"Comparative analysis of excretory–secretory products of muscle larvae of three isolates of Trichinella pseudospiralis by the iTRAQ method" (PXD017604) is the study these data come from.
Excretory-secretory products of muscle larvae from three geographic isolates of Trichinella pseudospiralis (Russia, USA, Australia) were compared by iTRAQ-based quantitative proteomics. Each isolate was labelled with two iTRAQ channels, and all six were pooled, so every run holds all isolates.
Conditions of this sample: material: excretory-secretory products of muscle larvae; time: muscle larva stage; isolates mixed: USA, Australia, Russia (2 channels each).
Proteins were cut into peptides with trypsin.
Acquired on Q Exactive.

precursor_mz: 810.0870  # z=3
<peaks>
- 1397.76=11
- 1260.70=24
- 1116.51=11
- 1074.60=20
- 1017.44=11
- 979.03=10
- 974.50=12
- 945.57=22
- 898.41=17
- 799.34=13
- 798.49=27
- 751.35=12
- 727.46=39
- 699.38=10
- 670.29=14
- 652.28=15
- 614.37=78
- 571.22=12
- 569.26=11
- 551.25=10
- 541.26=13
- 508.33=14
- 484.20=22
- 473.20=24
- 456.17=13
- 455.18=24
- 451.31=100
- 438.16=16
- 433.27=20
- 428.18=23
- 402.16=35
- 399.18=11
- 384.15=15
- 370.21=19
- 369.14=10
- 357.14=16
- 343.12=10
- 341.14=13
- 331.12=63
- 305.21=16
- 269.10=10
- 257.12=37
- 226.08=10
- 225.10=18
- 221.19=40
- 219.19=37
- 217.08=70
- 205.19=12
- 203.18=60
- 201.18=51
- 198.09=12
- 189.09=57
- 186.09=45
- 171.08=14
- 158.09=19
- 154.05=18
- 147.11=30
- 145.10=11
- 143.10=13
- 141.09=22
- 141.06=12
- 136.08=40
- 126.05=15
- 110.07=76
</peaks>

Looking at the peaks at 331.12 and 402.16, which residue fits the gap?
Here the gap is 71.04, a match for alanine (A) with its residue mass of 71.04.

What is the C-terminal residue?
Lysine (K)

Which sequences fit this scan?
SENAALVGSAMHSVEFALYK(itraq8)
Certainty: confident, 99%

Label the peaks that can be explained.
y1 at 451.31, y2 at 614.37, y3 at 727.46, y4 at 798.49, y5 at 945.57, y6 at 1074.60, y8 at 1260.70, y9 at 1397.76, y9 2+ at 699.38, b2 at 217.08, b3 at 331.12, b4 at 402.16, b5 at 473.20, b4-H2O at 384.15, b5-H2O at 455.18, b5-NH3 at 456.17, b6-NH3 at 569.26, a2 at 189.09, int. NA-CO at 158.09, int. NA at 186.09, int. HS at 225.10, int. NAA at 257.12, int. MH at 269.10, int. NAAL at 370.21, immonium H at 110.07, immonium Y at 136.08

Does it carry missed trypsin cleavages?
None present.

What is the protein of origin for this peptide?
Uncharacterized protein (T4E_4996, A0A0V0XJ19), residues 151 to 170 (shared; other genes: 3).

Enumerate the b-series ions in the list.
b2, b3, b4 and b5.